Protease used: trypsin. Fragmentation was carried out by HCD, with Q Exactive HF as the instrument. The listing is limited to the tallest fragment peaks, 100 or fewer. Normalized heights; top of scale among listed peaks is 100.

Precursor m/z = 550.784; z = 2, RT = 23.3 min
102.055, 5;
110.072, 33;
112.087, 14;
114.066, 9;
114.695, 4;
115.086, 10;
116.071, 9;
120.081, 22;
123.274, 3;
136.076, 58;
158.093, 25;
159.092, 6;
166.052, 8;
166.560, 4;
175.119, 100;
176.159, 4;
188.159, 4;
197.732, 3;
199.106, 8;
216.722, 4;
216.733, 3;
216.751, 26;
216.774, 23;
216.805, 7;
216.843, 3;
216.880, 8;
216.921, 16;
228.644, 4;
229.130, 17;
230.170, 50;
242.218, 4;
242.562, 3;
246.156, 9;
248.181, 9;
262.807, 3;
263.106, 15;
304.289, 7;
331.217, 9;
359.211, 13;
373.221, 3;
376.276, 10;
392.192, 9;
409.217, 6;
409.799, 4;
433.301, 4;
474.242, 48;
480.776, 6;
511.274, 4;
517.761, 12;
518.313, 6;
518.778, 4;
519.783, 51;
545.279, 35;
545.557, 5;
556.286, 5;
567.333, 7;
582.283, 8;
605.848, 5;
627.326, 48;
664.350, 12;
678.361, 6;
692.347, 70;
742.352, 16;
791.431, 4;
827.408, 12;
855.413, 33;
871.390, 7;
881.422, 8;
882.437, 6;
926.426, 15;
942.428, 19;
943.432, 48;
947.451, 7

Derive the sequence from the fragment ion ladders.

Charge 2+ and m/z 550.784 put the neutral mass of the precursor at 1099.553 Da.

Beginning at water plus a proton (19.018), read the y ions from the C-terminus:
y1 175.119: +156.101 = R
y2 246.156: +71.037 = A
y3 409.217: +163.061 = Y
y4 556.286: +147.069 = F
y5 627.326: +71.040 = A
y6 742.352: +115.026 = D
Mass difference, last y ion to MH+: 358.21 = E with the terminal +229.16

b series, read from the N-terminus, beginning at a proton (1.007):
b1 359.211: +358.204 = E with the terminal +229.16
b2 474.242: +115.031 = D
b3 545.279: +71.037 = A
b4 692.347: +147.068 = F
b5 855.413: +163.066 = Y
The whole peptide (MH+ - H2O) lies 227.14 above the last b ion, matching a mass that would fit A + R, or L/I + N, or Q + V

This spectrum was matched to [TMT6plex]-EDAFYAR, which has a computed mass of 1099.550 Da.

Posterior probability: 0.99
Peaks accounted for: 102.055 (imm(E)); 112.087 (imm(R-NH3)); 120.081 (imm(F)); 136.076 (imm(Y)); 158.093 (y1-NH3); 175.119 (y1); 229.130 (y2-NH3); 230.170 (tag ion); 246.156 (y2); 331.217 (a1); 359.211 (b1); 392.192 (y3-NH3); 409.217 (y3); 474.242 (b2); 545.279 (b3); 556.286 (y4); 627.326 (y5); 664.350 (a4); 692.347 (b4); 742.352 (y6); 855.413 (b5)